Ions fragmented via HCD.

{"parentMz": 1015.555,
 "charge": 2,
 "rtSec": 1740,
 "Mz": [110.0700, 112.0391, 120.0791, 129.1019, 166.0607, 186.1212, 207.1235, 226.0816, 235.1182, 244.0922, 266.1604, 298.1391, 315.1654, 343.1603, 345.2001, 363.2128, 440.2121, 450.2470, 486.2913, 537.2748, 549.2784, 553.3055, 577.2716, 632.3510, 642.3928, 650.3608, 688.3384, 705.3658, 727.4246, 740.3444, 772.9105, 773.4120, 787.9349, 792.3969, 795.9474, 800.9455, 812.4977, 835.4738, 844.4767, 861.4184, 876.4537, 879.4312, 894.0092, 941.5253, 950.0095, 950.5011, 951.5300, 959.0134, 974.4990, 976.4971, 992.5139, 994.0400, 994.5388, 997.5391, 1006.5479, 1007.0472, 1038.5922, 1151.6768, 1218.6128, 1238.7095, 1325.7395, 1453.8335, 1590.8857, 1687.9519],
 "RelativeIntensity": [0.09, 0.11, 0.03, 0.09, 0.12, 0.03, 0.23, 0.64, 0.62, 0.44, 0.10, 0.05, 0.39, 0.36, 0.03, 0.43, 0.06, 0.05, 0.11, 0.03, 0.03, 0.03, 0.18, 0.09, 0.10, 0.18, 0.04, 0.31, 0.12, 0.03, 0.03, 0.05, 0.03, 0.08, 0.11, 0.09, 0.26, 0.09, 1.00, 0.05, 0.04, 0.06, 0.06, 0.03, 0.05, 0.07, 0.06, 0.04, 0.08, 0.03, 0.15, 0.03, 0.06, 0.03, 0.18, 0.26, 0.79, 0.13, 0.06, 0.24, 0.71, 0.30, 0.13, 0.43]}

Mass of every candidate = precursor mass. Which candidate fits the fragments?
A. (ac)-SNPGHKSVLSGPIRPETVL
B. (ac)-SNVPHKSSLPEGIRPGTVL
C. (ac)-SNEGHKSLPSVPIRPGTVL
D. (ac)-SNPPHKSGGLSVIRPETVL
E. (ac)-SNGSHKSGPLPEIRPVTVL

(B)
The number of matched b and y ions is 3 for A, 25 for B, 6 for C, 3 for D and 4 for E.

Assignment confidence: 99%
Fragment annotation:
immonium H: 110.07
internal PH-CO: 207.12
b2-H2O: 226.08
internal PH: 235.12
b2: 244.09
internal HK: 266.16
a3: 315.17
b3: 343.16
internal PHK: 363.21
b4: 440.21
internal PHKS: 450.25
y5: 486.29
internal PHKSS: 537.27
a5: 549.28
internal PEGIR: 553.31
b5: 577.27
y6: 642.39
internal PHKSSL: 650.36
b6-NH3: 688.34
b6: 705.37
y14^2: 727.42
b14^2: 772.91
b14^2 iso1: 773.41
b7: 792.40
y15^2: 795.95
y8: 812.50
y16-H2O^2: 835.47
y16^2: 844.48
b8-H2O: 861.42
b8: 879.43
y17^2: 894.01
b18^2: 950.01
b9-H2O: 974.50
b9: 992.51
precursor-H2O^2: 1006.55
precursor-NH3^2: 1007.05
y10: 1038.59
y11: 1151.68
b11: 1218.61
y12: 1238.71
y13: 1325.74
y14: 1453.83
y15: 1590.89
y16: 1687.95